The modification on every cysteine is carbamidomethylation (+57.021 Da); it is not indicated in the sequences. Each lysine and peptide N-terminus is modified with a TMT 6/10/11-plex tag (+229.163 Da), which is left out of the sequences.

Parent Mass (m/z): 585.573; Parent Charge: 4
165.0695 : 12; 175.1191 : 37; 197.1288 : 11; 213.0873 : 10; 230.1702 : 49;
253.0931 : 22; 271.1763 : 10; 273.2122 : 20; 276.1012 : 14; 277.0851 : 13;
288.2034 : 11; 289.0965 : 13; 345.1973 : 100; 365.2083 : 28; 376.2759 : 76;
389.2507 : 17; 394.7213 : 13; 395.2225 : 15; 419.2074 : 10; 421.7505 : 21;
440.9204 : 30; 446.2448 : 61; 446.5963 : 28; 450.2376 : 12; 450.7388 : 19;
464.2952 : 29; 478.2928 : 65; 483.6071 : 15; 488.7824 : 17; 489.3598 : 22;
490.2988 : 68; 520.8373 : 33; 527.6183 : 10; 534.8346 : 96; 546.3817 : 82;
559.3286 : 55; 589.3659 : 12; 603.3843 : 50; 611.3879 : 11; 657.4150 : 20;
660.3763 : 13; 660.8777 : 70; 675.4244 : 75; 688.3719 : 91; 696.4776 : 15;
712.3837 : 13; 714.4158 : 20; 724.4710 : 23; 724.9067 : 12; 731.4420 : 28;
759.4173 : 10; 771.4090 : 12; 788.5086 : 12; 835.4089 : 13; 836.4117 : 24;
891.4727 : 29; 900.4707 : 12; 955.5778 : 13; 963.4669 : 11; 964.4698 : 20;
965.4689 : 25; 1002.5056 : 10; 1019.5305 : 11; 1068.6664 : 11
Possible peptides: {"DLRDLLLHDQCQITTLR": "firm"}
Modified residues: only the fixed ones
Elemental formula: C97[13C]4H172N29[15N]O31S
Intensity explained: 47%
Backbone bonds with an ion: 13 of 16
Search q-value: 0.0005
Protein: NLR family member X1 (NLRX1, Q86UT6)
Precursor neutral mass: 2338.263 Da
Order not fixed by the main ion series: L2-D4, H8-D9
Identified fragments:
175.1191	y1+
288.2034	y2+
389.2507	y3+
490.2988	y4+
603.3843	y5+
731.4420	y6+
891.4727	y7+
1019.5305	y8+
345.1973	b1+
365.2083	b4++
421.7505	b5++
955.5778	b6+
478.2928	b6++
1068.6664	b7+
534.8346	b7++
660.8777	b9++
440.9204	b9+++
724.9067	b10++
483.6071	b10+++
271.1763	y2-NH3+
714.4158	y6-NH3+
1002.5056	y8-NH3+
712.3837	b4-NH3+
253.0931	int(HD)
289.0965	int(QC)
230.1702	cleaved tag
Another precursor seems to contribute: TDLEM(ox)QIEGLK [z=3] - y1+ 376.2759, b2+ 446.2448, y2+ 489.3598, y3+ 546.3817, b3+ 559.3286, y4+ 675.4244, b4+ 688.3719, y5+ 788.5086, b5+ 835.4089, b6+ 963.4669

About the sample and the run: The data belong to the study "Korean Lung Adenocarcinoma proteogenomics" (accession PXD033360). The sample originates from Homo sapiens. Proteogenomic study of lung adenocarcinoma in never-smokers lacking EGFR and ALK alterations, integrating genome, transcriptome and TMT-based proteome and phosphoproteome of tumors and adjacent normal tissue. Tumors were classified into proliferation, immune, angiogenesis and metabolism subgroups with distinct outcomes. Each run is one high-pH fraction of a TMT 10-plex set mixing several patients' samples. The sample: material: lung tissue; clinical group: never-smoker lung adenocarcinoma without EGFR or ALK alteration; extract: tryptic peptides, high-pH reversed-phase fraction, global proteome; fraction: 7. Peptides were generated by digestion with trypsin. For these measurements the instrument was Q Exactive and fragmentation was done by HCD.